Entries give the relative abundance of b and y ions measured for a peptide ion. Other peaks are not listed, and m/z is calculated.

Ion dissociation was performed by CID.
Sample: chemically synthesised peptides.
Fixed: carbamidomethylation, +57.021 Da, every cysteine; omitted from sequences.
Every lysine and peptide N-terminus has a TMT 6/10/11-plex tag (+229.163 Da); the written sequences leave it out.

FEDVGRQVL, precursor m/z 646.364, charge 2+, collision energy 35
* 377.239=4.0 <b1>
* 458.248=2.0 <y8++>
* 467.253=18.0 <b6++>
* 506.281=9.0 <b2>
* 515.330=2.0 <y4>
* 531.282=17.0 <b7++>
* 572.352=5.0 <y5>
* 580.817=27.0 <b8++>
* 621.308=100.0 <b3>
* 671.420=92.0 <y6>
* 720.377=9.0 <b4>
* 777.398=4.0 <b5>
* 786.447=7.0 <y7>
* 915.489=5.0 <y8>
* 933.499=2.0 <b6>

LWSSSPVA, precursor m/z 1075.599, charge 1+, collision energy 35
* 343.254=10.0 <b1>
* 529.334=21.0 <b2>
* 616.366=21.0 <b3>
* 703.398=36.0 <b4>
* 733.352=6.0 <y7>
* 790.430=100.0 <b5>
* 887.482=2.0 <b6>
* 986.551=58.0 <b7>

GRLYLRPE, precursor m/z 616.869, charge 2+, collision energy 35
* 245.113=8.0 <y2>
* 287.192=1.0 <b1>
* 360.224=1.0 <b4++>
* 395.727=1.0 <y6++>
* 401.214=9.0 <y3>
* 416.766=3.0 <b5++>
* 443.293=6.0 <b2>
* 473.777=84.0 <y7++>
* 494.816=100.0 <b6++>
* 514.298=4.0 <y4>
* 543.343=24.0 <b7++>
* 556.377=2.0 <b3>
* 677.362=5.0 <y5>
* 719.440=2.0 <b4>
* 790.446=13.0 <y6>
* 832.524=5.0 <b5>
* 946.547=6.0 <y7>
* 988.625=2.0 <b6>

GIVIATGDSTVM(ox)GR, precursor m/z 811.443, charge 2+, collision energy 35
* 400.276=42.8 <b2>
* 499.344=57.1 <b3>
* 612.428=42.8 <b4>
* 666.324=71.4 <y6>
* 683.465=28.6 <b5>
* 781.351=28.6 <y7>
* 784.513=28.6 <b6>
* 939.420=14.3 <y9>
* 956.561=100.0 <b8>
* 1010.457=28.6 <y10>
* 1123.541=14.3 <y11>
* 1222.610=14.3 <y12>

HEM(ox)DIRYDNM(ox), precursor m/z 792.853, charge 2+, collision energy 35
* 367.229=8.3 <b1>
* 496.272=8.3 <b2>
* 609.742=16.7 <y9++>
* 653.308=91.7 <b8++>
* 710.330=33.3 <b9++>
* 714.288=8.3 <y5>
* 758.334=100.0 <b4>
* 827.372=100.0 <y6>

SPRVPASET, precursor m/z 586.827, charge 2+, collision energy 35
* 317.202=16.0 <b1>
* 335.216=3.0 <b4++>
* 336.140=3.0 <y3>
* 383.742=4.0 <b5++>
* 419.261=8.0 <b6++>
* 428.730=2.0 <y8++>
* 462.777=15.0 <b7++>
* 504.230=22.0 <y5>
* 527.298=100.0 <b8++>
* 570.356=11.0 <b3>
* 603.298=5.0 <y6>
* 669.424=8.0 <b4>
* 837.514=4.0 <b6>
* 856.452=33.0 <y8>
* 924.546=3.0 <b7>
* 1053.589=5.0 <b8>

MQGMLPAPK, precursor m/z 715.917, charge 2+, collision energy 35
* 361.211=12.0 <b1>
* 376.276=10.0 <y1>
* 377.755=3.0 <y5++>
* 473.328=96.0 <y2>
* 489.269=14.0 <b2>
* 544.366=6.0 <y3>
* 546.291=13.0 <b3>
* 641.418=100.0 <y4>
* 677.331=58.0 <b4>
* 754.502=18.0 <y5>
* 790.415=92.0 <b5>
* 885.543=5.0 <y6>
* 887.468=5.0 <b6>
* 942.564=15.0 <y7>
* 958.505=38.0 <b7>
* 1055.558=2.0 <b8>
* 1070.623=8.0 <y8>

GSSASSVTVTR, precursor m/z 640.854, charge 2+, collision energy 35
* 276.167=4.0 <y2>
* 287.192=3.0 <b1>
* 288.179=2.0 <y5++>
* 374.224=8.0 <b2>
* 375.235=6.0 <y3>
* 454.246=5.0 <y9++>
* 461.256=13.0 <b3>
* 476.283=9.0 <y4>
* 497.762=3.0 <y10++>
* 532.293=4.0 <b4>
* 575.351=8.0 <y5>
* 619.325=100.0 <b5>
* 662.383=9.0 <y6>
* 706.357=25.0 <b6>
* 749.415=6.0 <y7>
* 805.425=28.0 <b7>
* 820.452=15.0 <y8>
* 906.473=30.0 <b8>
* 907.484=24.0 <y9>
* 994.516=1.0 <y10>
* 1005.541=19.0 <b9>
* 1106.589=31.0 <b10>